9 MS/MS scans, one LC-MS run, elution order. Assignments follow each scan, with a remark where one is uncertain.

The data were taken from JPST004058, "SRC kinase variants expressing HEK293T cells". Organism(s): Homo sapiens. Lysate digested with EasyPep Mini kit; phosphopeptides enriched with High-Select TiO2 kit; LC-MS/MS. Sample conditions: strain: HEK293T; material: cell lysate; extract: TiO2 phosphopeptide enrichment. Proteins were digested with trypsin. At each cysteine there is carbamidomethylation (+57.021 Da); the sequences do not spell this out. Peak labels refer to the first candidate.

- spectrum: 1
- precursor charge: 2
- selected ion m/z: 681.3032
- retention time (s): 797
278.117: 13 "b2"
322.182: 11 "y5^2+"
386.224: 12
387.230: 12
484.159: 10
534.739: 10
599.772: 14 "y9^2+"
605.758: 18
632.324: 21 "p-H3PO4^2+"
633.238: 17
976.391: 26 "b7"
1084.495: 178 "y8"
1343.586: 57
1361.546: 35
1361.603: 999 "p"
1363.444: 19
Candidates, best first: {"YNPY(+79.97)TTRPNR": "80%", "YNPYT(+79.97)TRPNR": "5%"}

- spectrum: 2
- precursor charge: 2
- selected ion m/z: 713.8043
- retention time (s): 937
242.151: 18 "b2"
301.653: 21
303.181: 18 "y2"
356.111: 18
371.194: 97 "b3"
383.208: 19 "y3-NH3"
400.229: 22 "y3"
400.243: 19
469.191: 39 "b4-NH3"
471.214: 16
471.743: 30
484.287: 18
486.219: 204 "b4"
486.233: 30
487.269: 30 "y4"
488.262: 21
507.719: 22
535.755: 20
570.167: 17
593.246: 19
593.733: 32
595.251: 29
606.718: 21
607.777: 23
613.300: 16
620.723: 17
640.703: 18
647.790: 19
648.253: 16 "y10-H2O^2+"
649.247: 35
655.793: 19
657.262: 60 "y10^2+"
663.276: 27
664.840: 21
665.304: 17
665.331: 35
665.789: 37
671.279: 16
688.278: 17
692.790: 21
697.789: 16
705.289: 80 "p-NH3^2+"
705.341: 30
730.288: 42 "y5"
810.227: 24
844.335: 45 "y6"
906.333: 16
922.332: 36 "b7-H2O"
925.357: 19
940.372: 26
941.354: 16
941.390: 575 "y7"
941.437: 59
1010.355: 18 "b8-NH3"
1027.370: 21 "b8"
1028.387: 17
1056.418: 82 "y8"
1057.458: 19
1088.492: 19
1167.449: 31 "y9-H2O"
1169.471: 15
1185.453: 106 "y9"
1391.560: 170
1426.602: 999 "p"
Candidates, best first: {"LQEDPNY(+79.97)SPQR": "99%"}

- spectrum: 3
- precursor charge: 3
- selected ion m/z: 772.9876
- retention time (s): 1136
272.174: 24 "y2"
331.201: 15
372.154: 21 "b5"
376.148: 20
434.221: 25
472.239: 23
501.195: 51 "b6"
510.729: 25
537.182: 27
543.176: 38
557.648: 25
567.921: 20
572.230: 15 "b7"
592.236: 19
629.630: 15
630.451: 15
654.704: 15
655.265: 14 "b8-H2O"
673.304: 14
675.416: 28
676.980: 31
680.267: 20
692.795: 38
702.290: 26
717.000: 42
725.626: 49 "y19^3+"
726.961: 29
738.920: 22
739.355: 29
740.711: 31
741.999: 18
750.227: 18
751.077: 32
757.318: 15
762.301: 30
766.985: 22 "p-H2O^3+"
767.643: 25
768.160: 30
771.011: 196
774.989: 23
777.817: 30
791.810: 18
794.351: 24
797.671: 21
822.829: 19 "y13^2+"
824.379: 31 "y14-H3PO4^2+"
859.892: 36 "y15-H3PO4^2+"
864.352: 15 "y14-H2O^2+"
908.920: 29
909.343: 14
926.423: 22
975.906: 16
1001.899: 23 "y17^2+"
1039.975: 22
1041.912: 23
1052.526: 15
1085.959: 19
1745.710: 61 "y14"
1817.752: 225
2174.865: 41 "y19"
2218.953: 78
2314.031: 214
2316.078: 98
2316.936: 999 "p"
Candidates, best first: {"AAGDGEATTPEERES(+79.97)PTVS(+79.97)PR": "40%", "AAGDGEATT(+79.97)PEERESPTVS(+79.97)PR": "20%", "AAGDGEATT(+79.97)PEERES(+79.97)PTVSPR": "15%", "AAGDGEATTPEERES(+79.97)PT(+79.97)VSPR": "5%"}

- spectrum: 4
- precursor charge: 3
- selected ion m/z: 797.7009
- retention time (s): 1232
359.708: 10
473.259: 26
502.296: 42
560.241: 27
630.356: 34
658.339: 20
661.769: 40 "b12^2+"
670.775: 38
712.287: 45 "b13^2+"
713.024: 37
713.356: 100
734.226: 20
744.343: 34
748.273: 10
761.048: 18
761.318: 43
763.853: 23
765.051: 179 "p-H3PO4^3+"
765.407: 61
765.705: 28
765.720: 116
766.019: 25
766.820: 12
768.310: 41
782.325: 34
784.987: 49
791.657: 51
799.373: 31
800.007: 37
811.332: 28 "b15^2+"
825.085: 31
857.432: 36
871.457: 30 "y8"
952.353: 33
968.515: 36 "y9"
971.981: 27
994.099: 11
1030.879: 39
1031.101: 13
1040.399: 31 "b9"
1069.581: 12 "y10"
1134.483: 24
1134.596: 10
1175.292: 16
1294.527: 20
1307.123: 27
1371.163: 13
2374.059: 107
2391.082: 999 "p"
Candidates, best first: {"SSPVNNHHS(+79.97)PGQTPTLGQPEAR": "25%", "SS(+79.97)PVNNHHSPGQTPTLGQPEAR": "20%", "S(+79.97)SPVNNHHSPGQTPTLGQPEAR": "10%"}

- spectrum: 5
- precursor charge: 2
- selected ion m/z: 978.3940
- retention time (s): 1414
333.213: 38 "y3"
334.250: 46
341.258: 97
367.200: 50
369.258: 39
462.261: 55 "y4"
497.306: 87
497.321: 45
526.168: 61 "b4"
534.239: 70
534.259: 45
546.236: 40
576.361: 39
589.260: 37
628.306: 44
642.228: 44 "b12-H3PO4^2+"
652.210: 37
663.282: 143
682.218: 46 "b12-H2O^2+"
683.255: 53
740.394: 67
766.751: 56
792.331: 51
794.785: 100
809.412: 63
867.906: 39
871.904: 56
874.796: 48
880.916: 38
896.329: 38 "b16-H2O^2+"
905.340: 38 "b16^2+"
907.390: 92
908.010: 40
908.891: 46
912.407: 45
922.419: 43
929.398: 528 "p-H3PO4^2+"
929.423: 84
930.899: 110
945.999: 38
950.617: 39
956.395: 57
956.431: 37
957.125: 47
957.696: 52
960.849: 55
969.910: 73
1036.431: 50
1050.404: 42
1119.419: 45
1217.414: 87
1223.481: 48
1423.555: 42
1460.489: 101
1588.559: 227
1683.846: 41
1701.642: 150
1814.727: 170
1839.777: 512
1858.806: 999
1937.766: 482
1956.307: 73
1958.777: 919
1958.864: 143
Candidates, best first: {"RS(+79.97)SDTSGNEAS(+79.97)EIESVK": "25%", "RSS(+79.97)DTSGNEAS(+79.97)EIESVK": "25%", "RS(+79.97)SDTS(+79.97)GNEASEIESVK": "10%", "RSS(+79.97)DTS(+79.97)GNEASEIESVK": "10%"}

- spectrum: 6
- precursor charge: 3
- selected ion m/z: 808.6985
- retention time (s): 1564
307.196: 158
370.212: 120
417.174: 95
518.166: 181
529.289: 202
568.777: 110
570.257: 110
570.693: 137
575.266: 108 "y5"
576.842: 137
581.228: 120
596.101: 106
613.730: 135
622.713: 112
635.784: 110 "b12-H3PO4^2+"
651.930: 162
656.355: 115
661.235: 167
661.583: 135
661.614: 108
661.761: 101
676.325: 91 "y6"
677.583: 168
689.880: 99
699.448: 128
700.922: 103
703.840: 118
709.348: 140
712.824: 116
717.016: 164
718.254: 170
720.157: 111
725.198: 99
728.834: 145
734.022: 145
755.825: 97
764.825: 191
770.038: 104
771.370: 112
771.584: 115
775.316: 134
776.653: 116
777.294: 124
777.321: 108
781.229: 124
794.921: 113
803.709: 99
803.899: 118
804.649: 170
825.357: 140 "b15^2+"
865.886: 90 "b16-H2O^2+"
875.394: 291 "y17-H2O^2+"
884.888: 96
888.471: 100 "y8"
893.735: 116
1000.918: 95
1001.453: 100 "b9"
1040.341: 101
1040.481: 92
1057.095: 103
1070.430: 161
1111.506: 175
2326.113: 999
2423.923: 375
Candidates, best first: {"ELEREESGAAES(+79.97)PALVTPDSEK": "90%"}

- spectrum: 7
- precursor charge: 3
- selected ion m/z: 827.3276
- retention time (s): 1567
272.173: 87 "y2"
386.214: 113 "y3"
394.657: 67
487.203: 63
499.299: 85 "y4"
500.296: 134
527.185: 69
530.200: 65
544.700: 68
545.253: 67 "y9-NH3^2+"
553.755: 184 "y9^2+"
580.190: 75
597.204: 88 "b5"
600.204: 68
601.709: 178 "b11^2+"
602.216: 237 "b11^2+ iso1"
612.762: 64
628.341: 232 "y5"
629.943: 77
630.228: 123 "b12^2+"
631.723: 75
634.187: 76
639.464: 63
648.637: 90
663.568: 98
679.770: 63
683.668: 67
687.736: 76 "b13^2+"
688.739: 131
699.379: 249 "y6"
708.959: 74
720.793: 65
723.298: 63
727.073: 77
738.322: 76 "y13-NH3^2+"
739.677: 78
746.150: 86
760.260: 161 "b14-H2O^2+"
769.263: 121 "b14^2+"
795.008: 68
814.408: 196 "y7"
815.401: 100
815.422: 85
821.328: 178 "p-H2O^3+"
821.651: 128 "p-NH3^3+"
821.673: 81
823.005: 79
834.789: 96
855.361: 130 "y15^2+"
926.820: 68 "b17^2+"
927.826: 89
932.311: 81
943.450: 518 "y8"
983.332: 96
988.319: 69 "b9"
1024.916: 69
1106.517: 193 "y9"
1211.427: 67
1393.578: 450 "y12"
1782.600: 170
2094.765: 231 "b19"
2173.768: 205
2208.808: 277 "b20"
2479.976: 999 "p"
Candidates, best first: {"GRS(+79.97)SESSCGVDGDYEDAELNPR": "50%", "GRSS(+79.97)ESSCGVDGDYEDAELNPR": "40%"}

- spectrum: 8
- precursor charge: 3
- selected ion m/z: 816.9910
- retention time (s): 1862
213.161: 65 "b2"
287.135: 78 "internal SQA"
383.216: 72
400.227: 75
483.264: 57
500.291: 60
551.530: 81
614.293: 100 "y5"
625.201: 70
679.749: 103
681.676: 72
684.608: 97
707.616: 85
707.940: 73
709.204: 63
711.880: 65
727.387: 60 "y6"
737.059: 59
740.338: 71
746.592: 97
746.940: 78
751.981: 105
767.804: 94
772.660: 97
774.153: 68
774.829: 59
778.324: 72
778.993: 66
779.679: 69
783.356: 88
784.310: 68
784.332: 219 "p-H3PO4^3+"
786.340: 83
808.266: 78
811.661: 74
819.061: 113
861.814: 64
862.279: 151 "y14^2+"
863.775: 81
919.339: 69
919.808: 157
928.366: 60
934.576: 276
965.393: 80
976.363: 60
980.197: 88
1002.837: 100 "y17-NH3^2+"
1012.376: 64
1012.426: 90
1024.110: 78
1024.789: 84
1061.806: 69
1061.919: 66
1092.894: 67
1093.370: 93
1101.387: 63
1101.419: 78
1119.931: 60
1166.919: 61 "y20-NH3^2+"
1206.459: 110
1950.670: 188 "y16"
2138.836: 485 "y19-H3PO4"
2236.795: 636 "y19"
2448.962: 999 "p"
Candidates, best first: {"VLSQALNGDS(+79.97)DS(+79.97)EDMLNSEHK": "80%"}

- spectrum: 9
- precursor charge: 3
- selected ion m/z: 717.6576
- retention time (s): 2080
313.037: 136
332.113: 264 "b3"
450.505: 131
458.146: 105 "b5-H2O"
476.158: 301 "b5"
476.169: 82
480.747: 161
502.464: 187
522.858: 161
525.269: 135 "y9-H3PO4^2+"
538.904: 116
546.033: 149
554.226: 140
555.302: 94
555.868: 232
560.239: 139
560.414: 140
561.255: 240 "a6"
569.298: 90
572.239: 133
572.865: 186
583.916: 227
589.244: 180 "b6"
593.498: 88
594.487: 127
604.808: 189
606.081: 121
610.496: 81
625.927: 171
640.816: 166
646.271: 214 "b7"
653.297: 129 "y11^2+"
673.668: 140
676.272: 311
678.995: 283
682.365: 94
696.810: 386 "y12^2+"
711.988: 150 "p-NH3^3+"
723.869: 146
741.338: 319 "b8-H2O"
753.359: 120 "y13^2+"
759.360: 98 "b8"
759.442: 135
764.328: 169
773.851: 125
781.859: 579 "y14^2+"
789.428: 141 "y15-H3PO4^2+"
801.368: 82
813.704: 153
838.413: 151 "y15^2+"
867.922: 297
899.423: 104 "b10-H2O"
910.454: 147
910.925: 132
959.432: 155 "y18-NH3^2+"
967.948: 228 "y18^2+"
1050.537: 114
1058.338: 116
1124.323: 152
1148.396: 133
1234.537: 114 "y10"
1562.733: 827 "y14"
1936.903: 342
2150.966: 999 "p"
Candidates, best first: {"SEDSGIGLSASSPELS(+79.97)EHLR": "45%", "SEDSGIGLSASS(+79.97)PELSEHLR": "40%"}